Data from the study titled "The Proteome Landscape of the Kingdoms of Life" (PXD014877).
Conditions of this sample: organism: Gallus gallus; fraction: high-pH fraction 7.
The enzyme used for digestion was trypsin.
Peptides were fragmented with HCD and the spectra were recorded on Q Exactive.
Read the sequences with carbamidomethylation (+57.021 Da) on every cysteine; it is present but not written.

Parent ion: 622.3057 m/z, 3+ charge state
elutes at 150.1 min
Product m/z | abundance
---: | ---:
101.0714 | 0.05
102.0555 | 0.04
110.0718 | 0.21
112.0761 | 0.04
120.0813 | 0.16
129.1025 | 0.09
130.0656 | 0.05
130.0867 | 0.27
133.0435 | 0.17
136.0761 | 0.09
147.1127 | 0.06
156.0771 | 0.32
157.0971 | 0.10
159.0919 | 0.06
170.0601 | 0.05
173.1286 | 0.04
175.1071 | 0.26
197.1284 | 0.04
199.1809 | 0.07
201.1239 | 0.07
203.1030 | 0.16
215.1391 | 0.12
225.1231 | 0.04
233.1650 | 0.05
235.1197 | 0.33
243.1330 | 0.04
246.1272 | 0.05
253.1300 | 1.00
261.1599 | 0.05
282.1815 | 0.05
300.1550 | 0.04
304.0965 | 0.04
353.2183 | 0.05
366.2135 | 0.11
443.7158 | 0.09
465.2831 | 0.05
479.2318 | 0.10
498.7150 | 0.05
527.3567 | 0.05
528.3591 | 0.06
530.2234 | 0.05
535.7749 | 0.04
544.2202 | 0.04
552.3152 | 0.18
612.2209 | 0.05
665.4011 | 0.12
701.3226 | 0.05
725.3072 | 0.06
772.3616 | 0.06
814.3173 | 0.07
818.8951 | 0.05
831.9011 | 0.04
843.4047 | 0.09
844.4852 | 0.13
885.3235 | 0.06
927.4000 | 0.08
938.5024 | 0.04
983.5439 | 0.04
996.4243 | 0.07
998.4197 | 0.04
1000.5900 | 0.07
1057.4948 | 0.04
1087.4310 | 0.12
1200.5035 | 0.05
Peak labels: 156.0771 y1 | 253.1300 y2 | 366.2135 y3 | 465.2831 y4 | 552.3152 y5 | 665.4011 y6 | 203.1030 b2 | 814.3173 b7 | 927.4000 b8 | 1087.4310 b9 | 544.2202 b9^2+ | 235.1197 y2-H2O | 175.1071 a2 | 173.1286 int. IS-CO | 201.1239 int. IS | 101.0714 Imm-Q | 110.0718 Imm-H | 133.0435 Imm-C(cam)
ID: TTCDAHQLCIISVLPH
Assignment confidence: near certain
Modified residues: only the fixed ones; Molecular formula: C79H129N23O25S2; Precursor error: -1.0 ppm; Intensity explained: 53%; Backbone bonds with an ion: 10 of 15; Source protein: Protein disulfide-isomerase A6 (PDIA6, A0A8V0XGH4); Taxon: Gallus gallus; Neutral mass: 1863.895 Da